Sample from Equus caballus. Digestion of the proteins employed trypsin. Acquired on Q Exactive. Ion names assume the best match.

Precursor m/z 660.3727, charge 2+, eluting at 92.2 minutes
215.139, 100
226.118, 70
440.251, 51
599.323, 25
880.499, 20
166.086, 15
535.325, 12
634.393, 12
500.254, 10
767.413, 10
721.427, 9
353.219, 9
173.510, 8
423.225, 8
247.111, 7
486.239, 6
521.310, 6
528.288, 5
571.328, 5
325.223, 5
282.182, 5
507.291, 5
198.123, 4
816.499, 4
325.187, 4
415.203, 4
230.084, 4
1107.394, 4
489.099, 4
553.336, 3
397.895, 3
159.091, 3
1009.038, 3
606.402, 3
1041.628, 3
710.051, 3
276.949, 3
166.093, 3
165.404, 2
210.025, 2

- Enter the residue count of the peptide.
  Its length is 13 residues.

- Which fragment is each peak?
  y2 at 215.139, y4 at 440.251, y5 at 553.336, y7 at 721.427, b2 at 247.111, b4 at 415.203, b5 at 486.239, b6 at 599.323, b8 at 767.413, b9 at 880.499, y3-H2O at 325.187, y4-NH3 at 423.225, b6-CH4SO at 535.325, b9-CH4SO at 816.499, a6 at 571.328, internal PQ-CO at 198.123, internal PQ at 226.118, internal ALP at 282.182, internal PAAL at 353.219, internal PAIPQ at 507.291, internal PAALPA at 521.310

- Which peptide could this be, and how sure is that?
  VM(+15.99)PAALPAIPQPV
Probability: 98%
Could also be: none close

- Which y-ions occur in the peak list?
  y2, y4, y5 and y7.